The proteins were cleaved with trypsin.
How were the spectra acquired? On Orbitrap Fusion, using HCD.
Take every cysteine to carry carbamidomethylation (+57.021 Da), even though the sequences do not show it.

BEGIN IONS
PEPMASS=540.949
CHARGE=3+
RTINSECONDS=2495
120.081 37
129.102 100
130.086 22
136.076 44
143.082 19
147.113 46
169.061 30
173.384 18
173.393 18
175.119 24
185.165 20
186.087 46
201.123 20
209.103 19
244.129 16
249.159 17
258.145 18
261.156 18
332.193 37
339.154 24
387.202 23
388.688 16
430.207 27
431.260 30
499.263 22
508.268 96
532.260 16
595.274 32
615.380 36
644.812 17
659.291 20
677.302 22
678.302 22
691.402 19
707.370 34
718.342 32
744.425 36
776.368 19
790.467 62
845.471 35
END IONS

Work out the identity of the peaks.
147.113 y1 +K | 332.193 y3 +GQ | 431.260 y4 +V | 615.380 y6 +AL | 744.425 y7 +E | 845.471 y8 +T | 677.302 b6 | 339.154 b6++ | 776.368 b7 +V | 388.688 b7++ | 129.102 y1-H2O | 130.086 y1-NH3 | 258.145 y2-NH3 | 659.291 b6-H2O | 430.207 b8-H2O++

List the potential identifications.
THHATEVTEALVGQK
Confidence: almost certain, 99%

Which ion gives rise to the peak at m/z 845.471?
Peak m/z 845.471 -> y8: the last 8 residues (TEALVGQK), charge 1+.

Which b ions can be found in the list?
b6 and b7.

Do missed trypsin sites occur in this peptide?
None present.